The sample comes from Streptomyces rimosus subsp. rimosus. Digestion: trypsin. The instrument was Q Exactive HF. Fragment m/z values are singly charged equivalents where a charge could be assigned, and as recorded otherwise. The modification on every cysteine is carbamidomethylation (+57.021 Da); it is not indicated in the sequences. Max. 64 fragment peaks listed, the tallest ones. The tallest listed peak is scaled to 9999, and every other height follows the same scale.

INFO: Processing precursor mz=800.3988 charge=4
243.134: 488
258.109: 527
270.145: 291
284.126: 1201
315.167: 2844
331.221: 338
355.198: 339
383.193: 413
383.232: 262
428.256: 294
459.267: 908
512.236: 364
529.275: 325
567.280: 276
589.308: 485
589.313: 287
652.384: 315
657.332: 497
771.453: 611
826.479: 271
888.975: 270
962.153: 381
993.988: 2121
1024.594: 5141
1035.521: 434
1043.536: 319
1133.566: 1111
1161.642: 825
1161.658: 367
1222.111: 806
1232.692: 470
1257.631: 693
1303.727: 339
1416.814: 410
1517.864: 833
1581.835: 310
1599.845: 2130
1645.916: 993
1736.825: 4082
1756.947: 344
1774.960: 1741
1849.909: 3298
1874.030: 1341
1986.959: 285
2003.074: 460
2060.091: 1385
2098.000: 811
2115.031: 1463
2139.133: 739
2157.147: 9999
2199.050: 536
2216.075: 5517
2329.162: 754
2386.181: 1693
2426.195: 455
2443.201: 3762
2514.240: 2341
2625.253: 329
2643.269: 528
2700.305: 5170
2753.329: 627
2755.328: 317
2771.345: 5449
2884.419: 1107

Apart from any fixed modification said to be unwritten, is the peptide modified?
No, there is none to report.

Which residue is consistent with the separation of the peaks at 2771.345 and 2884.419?
The step is 113.074; leucine or isoleucine (L/I) has residue mass 113.084 and matches it.

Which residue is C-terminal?
R, arginine.

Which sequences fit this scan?
TNVIAGEAGGITQHIGAYQVATEVNDEERR
ID confidence: 0.99

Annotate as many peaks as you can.
int(AGE) at 258.109, b3 at 315.167, y2 at 331.221, b4 at 428.256, y4 at 589.308, y27+++ at 962.153, y17++ at 993.988, y22++ at 1222.111, y23++ at 1257.631, y15 at 1736.825, y16 at 1849.909, y17 at 1986.959, y18-NH3 at 2098.000, y18 at 2115.031, y19-NH3 at 2199.050, y19 at 2216.075, y20 at 2329.162, y21 at 2386.181, y22-NH3 at 2426.195, y22 at 2443.201, y23 at 2514.240, y24-H2O at 2625.253, y24 at 2643.269, y25 at 2700.305, y26-H2O at 2753.329, y26 at 2771.345, y27 at 2884.419

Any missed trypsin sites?
Yes, 1: after R29.

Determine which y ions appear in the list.
y2, y4, y15, y16, y17, y18, y19, y20, y21, y22, y23, y24, y25, y26 and y27.

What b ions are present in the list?
b3 and b4.

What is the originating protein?
Translation initiation factor IF-2 (infB, A0ABY3YYQ4), residues 535 to 564.